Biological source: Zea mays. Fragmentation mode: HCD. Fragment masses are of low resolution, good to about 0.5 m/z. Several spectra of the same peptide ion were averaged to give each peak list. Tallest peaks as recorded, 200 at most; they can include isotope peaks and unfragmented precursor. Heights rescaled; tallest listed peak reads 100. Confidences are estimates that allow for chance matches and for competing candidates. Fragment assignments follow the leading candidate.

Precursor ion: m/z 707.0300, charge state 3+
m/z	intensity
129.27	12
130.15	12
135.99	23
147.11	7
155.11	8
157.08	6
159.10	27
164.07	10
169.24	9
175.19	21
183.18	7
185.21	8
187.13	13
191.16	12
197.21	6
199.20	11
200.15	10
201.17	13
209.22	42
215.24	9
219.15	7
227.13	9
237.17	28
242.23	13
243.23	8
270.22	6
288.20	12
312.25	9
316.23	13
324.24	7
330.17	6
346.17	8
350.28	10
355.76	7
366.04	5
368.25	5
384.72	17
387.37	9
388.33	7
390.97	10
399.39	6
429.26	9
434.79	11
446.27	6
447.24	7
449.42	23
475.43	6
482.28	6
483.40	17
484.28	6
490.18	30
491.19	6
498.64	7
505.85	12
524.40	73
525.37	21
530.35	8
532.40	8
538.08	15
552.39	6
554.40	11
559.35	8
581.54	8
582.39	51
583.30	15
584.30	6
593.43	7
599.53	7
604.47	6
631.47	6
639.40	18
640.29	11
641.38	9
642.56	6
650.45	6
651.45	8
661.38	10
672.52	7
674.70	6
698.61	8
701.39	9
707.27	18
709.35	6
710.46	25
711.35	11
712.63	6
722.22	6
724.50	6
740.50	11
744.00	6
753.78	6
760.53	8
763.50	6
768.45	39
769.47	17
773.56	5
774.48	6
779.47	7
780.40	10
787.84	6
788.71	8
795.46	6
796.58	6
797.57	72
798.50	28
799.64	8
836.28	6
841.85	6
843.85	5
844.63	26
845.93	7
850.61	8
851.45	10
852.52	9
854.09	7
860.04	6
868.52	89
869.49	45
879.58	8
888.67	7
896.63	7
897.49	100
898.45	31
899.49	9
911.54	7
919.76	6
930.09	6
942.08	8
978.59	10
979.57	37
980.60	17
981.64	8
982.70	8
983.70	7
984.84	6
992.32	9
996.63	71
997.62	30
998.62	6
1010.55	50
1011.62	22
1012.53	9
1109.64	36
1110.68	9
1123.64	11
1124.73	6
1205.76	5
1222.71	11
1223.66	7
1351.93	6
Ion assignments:
Imm-W	159.10
y_1	175.19
a_2	209.22
b_2-18	219.15
b_2	237.17
b_4^2	242.23
y_2-18	270.22
y_2	288.20
b_3-18	350.28
b_3	368.25
b_6^2	384.72
y_3	387.37
y_8^2	434.79
b_7^2	449.42
b_4	483.40
b_4 M+1	484.28
b_8^2	505.85
y_4	524.40
y_4 M+1	525.37
b_5	582.39
b_5 M+1	583.30
y_5	639.40
precursor-18^3	701.39
y_6	710.46
y_6 M+1	711.35
b_6	768.45
y_7-18	779.47
y_7	797.57
y_8-17	851.45
y_8	868.52
y_8 M+1	869.49
b_7	897.49
b_7 M+1	898.45
y_16^2	942.08
y_9-18	978.59
y_9-17	979.57
y_9-17 M+1	980.60
y_9	996.63
y_9 M+1	997.62
b_8	1010.55
b_8 M+1	1011.62
y_10	1109.64
y_10 M+1	1110.68
b_9	1123.64
b_9 M+1	1124.73
y_11	1222.71
y_11 M+1	1223.66
y_12	1351.93
First choice: HVMDVWELLQASADHVLR
Match probability: 99%
Modifications: none | Elemental formula: C94H147N27O27S | Calculated mass: 2118.0680 Da | Matched intensity: 58% | Cleavages seen: 16 of 17